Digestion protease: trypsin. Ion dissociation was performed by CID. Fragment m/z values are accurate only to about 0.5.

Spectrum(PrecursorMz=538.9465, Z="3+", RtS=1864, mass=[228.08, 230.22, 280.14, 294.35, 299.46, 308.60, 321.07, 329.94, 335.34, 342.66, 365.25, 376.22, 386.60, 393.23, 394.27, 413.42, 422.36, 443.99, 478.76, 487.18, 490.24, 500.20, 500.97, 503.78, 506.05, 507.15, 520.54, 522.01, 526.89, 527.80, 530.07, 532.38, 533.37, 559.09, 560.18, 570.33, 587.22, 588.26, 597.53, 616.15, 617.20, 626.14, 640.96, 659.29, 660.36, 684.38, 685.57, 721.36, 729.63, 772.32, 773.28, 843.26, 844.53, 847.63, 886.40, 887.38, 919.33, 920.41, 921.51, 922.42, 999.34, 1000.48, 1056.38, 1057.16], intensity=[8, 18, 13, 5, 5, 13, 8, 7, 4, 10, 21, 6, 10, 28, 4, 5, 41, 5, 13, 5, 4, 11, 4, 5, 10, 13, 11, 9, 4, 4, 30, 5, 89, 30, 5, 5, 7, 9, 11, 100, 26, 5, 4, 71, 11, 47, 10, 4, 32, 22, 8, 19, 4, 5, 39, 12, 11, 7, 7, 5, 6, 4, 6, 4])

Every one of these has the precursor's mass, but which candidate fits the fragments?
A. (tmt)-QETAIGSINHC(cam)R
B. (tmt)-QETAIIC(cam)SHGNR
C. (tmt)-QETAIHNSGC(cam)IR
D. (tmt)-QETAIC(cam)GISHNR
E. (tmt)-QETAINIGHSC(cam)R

E. Ion types: b and y; matched: 10 for A, 9 for B, 7 for C, 9 for D and 19 for E.

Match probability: 0.99
Labelled peaks:
y_4 559.09
y_4++ 280.14
y_5 616.15
y_5++ 308.60
y_6++ 365.25
y_7 843.26
y_7++ 422.36
y_8++ 478.76
b_2 487.18
b_3 588.26
b_4 659.29
b_5 772.32
b_5++ 386.60
b_6 886.40
b_7 999.34
b_7++ 500.20
b_8 1056.38
b_9++ 597.53
b_10++ 640.96
y_5 isotope 617.20
b_4 isotope 660.36
b_5 isotope 773.28
b_6 isotope 887.38
b_7 isotope 1000.48